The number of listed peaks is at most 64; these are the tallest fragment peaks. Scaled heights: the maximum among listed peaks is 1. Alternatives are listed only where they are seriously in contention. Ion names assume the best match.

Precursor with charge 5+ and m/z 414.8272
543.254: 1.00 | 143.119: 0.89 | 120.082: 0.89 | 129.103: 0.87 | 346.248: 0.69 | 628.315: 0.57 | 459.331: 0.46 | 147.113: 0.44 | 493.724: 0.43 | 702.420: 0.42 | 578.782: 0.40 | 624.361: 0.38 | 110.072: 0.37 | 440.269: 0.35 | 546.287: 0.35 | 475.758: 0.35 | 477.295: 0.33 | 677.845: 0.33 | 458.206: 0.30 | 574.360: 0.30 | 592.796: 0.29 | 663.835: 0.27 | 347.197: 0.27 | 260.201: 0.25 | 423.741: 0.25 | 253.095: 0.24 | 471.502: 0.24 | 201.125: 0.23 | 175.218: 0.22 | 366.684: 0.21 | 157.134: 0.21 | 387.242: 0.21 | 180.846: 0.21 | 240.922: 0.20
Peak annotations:
110.07 H immonium
129.10 y1-H2O
143.12 a2
147.11 y1
253.10 int DH
346.25 y3
459.33 y4
543.25 b10 2+
574.36 y5
578.78 b11 2+
628.32 b12 2+
702.42 y7
Candidate sequences: {"AVDHEIEGPHAVIGADLAKK": "90%"}
Modifications: none
Share of listed intensity explained: 49%
Bond coverage: 8 of 19
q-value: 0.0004
Precursor neutral mass: 2069.100 Da
Order not shown by the fragments: A1-H10, G14-A15, A18-K19

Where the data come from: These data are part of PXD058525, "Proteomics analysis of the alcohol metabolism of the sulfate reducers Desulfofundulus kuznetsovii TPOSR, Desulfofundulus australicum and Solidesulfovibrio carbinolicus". Experimental condition: material: cells; genotype: wild type; treatment: electron donor: methanol; dose: 20 mM; medium: sulfate basal medium with cobalt and vitamin B12; time: mid-exponential phase. The proteins underwent trypsin digestion. The spectra come from Orbitrap Exploris 480, and fragmentation was by HCD.